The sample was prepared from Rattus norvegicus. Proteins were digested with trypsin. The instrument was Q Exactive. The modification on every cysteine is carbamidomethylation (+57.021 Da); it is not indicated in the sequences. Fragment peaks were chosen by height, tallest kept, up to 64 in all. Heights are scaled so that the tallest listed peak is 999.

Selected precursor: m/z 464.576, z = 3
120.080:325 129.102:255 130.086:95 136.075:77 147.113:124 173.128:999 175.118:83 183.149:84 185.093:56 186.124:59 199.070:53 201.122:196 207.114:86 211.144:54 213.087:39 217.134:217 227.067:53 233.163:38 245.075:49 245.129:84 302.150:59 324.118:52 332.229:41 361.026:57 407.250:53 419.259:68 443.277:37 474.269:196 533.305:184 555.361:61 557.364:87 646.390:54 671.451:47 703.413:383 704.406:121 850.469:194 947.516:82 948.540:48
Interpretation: SLEDPFGINSGKK [0.99]
Mods: none
Calculated mass: 1390.7092 Da
Intensity explained: 79%
Backbone bonds with an ion: 9 of 12
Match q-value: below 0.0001
Organism: Rattus norvegicus
Peaks accounted for:
120.080	imm. F
129.102	y_1-H2O
130.086	y_1-NH3
147.113	y_1
173.128	a_2
185.093	internal-DP-CO
186.124	internal-GK
201.122	b_2
213.087	internal-DP
217.134	internal-PF-CO
227.067	internal-ED-H2O
245.075	internal-ED
245.129	internal-PF
302.150	internal-PFG
332.229	y_3
419.259	y_4
474.269	y_9^2
533.305	y_5
646.390	y_6
703.413	y_7
850.469	y_8
947.516	y_9